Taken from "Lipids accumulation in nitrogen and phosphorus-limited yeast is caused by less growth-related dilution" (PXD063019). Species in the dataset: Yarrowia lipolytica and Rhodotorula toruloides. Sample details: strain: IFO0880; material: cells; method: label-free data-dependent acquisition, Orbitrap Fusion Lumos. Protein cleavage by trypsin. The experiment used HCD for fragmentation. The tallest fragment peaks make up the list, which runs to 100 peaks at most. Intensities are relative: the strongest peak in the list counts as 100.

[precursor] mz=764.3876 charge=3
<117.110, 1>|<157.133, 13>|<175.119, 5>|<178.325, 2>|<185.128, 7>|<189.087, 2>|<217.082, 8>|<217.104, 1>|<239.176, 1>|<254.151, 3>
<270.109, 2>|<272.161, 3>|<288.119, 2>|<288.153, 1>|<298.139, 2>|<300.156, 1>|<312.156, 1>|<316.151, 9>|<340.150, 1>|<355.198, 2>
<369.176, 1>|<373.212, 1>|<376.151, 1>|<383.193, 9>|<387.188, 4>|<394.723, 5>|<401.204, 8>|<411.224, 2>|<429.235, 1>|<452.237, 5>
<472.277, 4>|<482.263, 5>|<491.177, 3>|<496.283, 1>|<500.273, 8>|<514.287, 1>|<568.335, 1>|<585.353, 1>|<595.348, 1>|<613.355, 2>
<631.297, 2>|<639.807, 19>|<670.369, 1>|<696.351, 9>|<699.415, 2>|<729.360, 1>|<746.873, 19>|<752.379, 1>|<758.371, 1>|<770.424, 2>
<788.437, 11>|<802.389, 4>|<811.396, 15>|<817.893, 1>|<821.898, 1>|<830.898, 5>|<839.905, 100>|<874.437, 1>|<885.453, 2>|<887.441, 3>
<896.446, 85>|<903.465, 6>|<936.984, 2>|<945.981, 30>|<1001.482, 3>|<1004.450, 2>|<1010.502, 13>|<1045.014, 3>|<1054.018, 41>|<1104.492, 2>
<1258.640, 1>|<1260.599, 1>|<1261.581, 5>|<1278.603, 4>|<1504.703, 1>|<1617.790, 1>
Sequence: ALSEVLGETLPYDDTGALRDR - low / ALSEVLGETLPYDDTGAIRDR - low
I/L variants: identical fragment masses.
Neutral mass: 2290.141 Da
Ions assigned for the first candidate: 157.133 -> a2 | 175.119 -> y1 | 185.128 -> b2 | 189.087 -> SE-CO internal | 217.082 -> SE internal | 254.151 -> b3-H2O | 270.109 -> GET-H2O internal | 272.161 -> b3 | 288.119 -> GET internal | 298.139 -> SEV-H2O internal | 300.156 -> LGE internal | 316.151 -> SEV internal | 376.151 -> PYD internal | 383.193 -> b4-H2O | 394.723 -> y7++ | 401.204 -> b4 | 429.235 -> LSEV internal | 452.237 -> y8++ | 472.277 -> a5 | 482.263 -> b5-H2O | 491.177 -> PYDD internal | 500.273 -> b5 | 595.348 -> b6-H2O | 613.355 -> b6 | 631.297 -> y11-NH3++ | 639.807 -> y11++ | 696.351 -> y12++ | 746.873 -> y13++ | 770.424 -> y7-H2O | 788.437 -> y7 | 802.389 -> y14-H2O++ | 811.396 -> y14++ | 830.898 -> y15-H2O++ | 839.905 -> y15++ | 885.453 -> y8-H2O | 887.441 -> y16-H2O++ | 896.446 -> y16++ | 903.465 -> y8 | 936.984 -> y17-H2O++ | 945.981 -> y17++ | 1010.502 -> y18++ | 1045.014 -> y19-H2O++ | 1054.018 -> y19++ | 1260.599 -> y11-H2O | 1261.581 -> y11-NH3 | 1278.603 -> y11